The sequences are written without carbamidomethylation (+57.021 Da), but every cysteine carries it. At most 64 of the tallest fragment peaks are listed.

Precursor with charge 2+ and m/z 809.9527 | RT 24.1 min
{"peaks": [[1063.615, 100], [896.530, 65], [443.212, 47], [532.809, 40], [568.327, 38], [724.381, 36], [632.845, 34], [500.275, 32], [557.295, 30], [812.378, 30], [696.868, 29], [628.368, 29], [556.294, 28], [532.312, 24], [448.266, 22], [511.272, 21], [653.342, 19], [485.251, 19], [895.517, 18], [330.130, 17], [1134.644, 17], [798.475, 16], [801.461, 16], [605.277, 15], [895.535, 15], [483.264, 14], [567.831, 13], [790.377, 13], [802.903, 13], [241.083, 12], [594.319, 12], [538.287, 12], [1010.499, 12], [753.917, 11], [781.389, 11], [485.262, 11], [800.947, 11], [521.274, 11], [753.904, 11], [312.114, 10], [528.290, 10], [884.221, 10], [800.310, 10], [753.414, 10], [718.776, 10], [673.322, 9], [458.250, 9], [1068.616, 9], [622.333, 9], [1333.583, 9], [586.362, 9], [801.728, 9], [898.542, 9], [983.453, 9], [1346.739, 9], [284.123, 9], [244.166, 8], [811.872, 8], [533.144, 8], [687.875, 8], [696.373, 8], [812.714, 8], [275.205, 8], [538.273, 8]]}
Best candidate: IIEEAPAPGIKPEVR
Match probability: 99%
PTMs: none; Elemental formula: C73H123N19O22; Monoisotopic mass: 1617.9090 Da; Share of listed intensity explained: 43%; Backbone bonds with an ion: 9 of 14
Ions assigned:
443.212: internal IEEA
448.266: y8++
485.262: b4+
500.275: y4+
532.312: y10++
538.287: b5-H2O+
556.294: b5+
567.831: y11++
628.368: y5+
653.342: b6+
687.875: y13-H2O++
696.868: y13++
724.381: b7+
753.414: y14++
753.917: y14++ 13C
798.475: y7+
800.947: precursor-H2O++
895.535: y8+
1063.615: y10+
1134.644: y11+

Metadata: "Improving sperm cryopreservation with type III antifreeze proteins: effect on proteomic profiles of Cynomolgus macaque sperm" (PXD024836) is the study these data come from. Experimental condition: organism: Macaca fascicularis; material: sperm. The peptides come from proteins digested with trypsin. Data were collected on timsTOF Pro.